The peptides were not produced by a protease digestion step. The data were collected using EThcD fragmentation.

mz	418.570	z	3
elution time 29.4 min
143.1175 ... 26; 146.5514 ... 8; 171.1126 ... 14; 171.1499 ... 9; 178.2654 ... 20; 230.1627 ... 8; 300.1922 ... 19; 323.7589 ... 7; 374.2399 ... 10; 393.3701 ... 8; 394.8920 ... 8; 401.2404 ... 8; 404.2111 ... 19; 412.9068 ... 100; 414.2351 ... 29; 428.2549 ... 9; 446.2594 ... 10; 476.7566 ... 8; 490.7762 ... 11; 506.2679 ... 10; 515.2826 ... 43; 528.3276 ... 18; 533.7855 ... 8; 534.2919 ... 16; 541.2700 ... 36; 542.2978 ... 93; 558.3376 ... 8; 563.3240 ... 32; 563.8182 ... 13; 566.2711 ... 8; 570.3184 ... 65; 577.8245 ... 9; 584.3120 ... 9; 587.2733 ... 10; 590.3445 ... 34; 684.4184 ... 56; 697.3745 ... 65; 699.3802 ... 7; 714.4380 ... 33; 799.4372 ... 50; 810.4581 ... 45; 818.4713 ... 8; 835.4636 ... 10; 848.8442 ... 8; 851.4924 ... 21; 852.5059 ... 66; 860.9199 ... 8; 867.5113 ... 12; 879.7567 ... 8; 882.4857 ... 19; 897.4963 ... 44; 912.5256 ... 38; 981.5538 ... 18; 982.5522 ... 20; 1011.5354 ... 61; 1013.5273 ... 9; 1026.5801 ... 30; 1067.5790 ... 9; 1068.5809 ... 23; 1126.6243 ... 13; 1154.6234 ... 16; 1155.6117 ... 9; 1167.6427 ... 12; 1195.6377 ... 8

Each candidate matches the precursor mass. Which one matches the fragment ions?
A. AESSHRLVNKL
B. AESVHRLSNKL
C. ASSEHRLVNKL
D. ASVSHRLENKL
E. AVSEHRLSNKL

E; AVSEHRLSNKL. Count of matched b, y, c and z ions: 5 for A, 13 for B, 5 for C, 6 for D and 18 for E.

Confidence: 99%
Labelled peaks: 542.2978 y(9)(2+) | 852.5059 z(7)+1 | 570.3184 c(10)(2+) | 697.3745 c(6) | 1011.5354 c(9) | 810.4581 c(7) | 897.4963 c(8) | 541.2700 c(5) | 714.4380 z(6) | 143.1175 a(2) | 1068.5809 z(9)+1 | 851.4924 z(7) | 982.5522 z(8)+1 iso1 | 404.2111 c(4) | 981.5538 z(8)+1 | 534.2919 z(9)(2+) | 171.1126 b(2) | 1167.6427 z(10)+1 | 867.5113 y(7) | 490.7762 z(8)(2+) | 374.2399 y(3) | 506.2679 c(9)(2+) | 446.2594 z(4)+1 | 1067.5790 z(9) | 558.3376 z(5) | 533.7855 y(9)-17(2+) | 394.8920 y(10)(3+)